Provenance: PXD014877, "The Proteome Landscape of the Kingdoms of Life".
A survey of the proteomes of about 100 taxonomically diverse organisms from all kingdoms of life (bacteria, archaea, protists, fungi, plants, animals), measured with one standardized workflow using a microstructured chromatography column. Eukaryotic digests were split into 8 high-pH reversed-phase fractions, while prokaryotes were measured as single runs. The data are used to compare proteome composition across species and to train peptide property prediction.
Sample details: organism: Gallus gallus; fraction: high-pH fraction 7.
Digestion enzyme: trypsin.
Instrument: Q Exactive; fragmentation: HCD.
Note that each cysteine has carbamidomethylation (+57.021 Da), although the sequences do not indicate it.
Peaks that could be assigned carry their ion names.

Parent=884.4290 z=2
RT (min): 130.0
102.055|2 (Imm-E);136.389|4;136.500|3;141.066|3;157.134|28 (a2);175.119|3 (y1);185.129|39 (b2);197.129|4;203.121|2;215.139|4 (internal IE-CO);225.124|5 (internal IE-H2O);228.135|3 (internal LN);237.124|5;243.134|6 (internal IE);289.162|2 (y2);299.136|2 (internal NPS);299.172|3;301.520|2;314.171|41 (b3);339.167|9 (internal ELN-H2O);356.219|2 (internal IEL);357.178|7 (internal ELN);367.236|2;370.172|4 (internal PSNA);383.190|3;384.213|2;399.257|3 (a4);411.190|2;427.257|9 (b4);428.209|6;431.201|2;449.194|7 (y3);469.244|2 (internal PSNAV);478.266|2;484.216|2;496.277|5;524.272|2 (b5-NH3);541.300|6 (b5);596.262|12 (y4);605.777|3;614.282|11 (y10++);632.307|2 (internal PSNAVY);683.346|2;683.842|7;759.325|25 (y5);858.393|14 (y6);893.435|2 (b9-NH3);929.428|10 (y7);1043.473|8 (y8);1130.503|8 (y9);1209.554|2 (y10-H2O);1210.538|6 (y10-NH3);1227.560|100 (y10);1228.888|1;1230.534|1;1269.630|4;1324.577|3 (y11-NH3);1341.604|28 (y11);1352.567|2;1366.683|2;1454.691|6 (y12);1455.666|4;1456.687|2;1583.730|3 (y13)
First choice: AIELNPSNAVYFCNR
Reliability: 99%
Molecular formula: C77H118N22O24S; Intensity explained: 85%; Backbone bonds with an ion: 13 of 14; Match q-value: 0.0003